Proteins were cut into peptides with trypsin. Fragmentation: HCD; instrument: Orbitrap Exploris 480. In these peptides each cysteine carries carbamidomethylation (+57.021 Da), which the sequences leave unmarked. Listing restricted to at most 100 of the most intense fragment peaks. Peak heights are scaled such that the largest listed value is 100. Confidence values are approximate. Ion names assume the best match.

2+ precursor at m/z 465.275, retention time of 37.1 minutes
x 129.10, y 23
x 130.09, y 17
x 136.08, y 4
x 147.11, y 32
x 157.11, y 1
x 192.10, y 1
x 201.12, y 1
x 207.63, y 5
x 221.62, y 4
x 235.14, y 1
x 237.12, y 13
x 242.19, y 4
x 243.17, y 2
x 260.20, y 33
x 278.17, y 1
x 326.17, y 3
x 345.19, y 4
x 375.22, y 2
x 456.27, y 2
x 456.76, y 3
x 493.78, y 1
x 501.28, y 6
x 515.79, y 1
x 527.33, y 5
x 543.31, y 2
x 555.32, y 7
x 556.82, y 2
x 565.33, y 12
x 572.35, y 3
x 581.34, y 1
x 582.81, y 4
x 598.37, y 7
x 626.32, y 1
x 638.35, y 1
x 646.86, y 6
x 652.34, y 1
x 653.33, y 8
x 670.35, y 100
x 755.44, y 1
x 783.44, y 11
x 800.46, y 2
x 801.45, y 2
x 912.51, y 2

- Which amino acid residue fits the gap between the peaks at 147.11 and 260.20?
  The observed gap, 113.09, agrees with the residue mass of leucine or isoleucine (L/I), 113.08.

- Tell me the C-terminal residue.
  Lysine, written K.

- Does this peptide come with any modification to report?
  Modifications to report: none.

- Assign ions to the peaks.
  y1-H2O 129.10, y1-NH3 130.09, y1 147.11, b4 2+ 221.62, y2-H2O 242.19, y2-NH3 243.17, y2 260.20, b5 2+ 278.17, internal PLD 326.17, b3 345.19, y3 375.22, precursor-H2O 2+ 456.27, precursor-NH3 2+ 456.76, a5 527.33, b5 555.32, b6-H2O 652.34, b6-NH3 653.33, b6 670.35, a7 755.44, b7 783.44

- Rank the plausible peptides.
  RTSPLDLK
Certainty: high

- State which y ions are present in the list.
  y1, y2 and y3.

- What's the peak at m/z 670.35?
  The identity of the m/z 670.35 peak is b6: the first 6 residues (RTSPLD), charge 1+.